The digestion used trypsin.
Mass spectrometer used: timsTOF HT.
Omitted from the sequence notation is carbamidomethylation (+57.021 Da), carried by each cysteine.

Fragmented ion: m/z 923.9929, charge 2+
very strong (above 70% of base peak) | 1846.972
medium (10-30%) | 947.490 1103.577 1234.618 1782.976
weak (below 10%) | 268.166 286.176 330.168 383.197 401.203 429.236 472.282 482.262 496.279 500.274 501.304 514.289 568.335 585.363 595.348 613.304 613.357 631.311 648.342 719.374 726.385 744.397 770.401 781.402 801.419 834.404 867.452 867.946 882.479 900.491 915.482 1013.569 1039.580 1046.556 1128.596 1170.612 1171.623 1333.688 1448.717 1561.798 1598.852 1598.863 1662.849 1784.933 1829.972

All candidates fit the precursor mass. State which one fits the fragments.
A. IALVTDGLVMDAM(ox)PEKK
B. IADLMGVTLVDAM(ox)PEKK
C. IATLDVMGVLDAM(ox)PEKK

(C)

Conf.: 99%
Peak assignments: 268.166 b3-H2O; 286.176 b3; 330.168 internal TLD; 401.203 internal ATLD; 429.236 internal TLDV; 496.279 b5-H2O; 501.304 y4; 514.289 b5; 585.363 a6; 595.348 b6-H2O; 613.357 b6; 631.311 y5-NH3; 648.342 y5; 719.374 y6; 726.385 b7-H2O; 744.397 b7; 770.401 y7-CH4SO; 781.402 y14^2; 801.419 b8; 834.404 y7; 867.452 y16^2; 867.946 y16^2 M+1; 882.479 b9-H2O; 900.491 b9; 915.482 p-NH3^2; 947.490 y8; 1013.569 b10; 1039.580 y10-CH4SO; 1046.556 y9; 1103.577 y10; 1128.596 b11; 1234.618 y11; 1333.688 y12; 1448.717 y13; 1561.798 y14; 1598.852 y15-CH4SO; 1662.849 y15; 1846.972 p